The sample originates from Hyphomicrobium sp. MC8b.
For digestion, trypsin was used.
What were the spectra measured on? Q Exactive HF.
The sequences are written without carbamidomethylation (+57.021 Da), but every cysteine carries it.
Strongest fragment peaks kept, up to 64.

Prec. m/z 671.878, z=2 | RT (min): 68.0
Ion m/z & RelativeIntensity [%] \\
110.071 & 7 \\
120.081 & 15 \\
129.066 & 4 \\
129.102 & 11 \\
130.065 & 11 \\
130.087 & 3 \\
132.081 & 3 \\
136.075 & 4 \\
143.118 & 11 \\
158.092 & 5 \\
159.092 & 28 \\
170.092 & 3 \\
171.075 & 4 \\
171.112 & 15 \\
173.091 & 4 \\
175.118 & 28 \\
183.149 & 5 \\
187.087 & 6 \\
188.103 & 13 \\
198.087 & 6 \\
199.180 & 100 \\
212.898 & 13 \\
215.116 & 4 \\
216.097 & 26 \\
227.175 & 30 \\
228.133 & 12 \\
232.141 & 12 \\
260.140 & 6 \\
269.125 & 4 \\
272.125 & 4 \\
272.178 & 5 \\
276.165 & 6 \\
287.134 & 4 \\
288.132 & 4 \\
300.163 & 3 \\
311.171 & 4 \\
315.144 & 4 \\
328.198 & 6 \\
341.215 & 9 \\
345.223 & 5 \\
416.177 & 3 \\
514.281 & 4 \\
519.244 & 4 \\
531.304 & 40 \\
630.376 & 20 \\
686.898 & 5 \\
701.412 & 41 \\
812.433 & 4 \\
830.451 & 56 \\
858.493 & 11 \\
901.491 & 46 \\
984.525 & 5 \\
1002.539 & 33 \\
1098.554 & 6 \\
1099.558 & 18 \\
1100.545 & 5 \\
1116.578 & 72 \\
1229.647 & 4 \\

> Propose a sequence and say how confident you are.
IINTAEAVWLGR (prob. 99%)

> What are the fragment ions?
143.12 [internal-AV-CO], 158.09 [y1-NH3], 159.09 [immonium W], 171.11 [internal-AV], 173.09 [internal-TA], 175.12 [y1], 188.10 [internal-NT-CO], 198.09 [internal-NT-H2O], 199.18 [a2], 215.12 [y2-NH3], 216.10 [internal-NT], 227.18 [b2], 228.13 [internal-IN], 232.14 [y2], 269.13 [internal-NTA-H2O], 272.13 [internal-AEA], 287.13 [internal-NTA], 328.20 [y3-NH3], 341.22 [b3], 345.22 [y3], 416.18 [internal-NTAE], 514.28 [y4-NH3], 531.30 [y4], 630.38 [y5], 701.41 [y6], 812.43 [y7-H2O], 830.45 [y7], 901.49 [y8], 984.53 [y9-H2O], 1002.54 [y9], 1098.55 [y10-H2O], 1099.56 [y10-NH3], 1116.58 [y10], 1229.65 [y11]

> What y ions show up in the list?
y1, y2, y3, y4, y5, y6, y7, y8, y9, y10 and y11.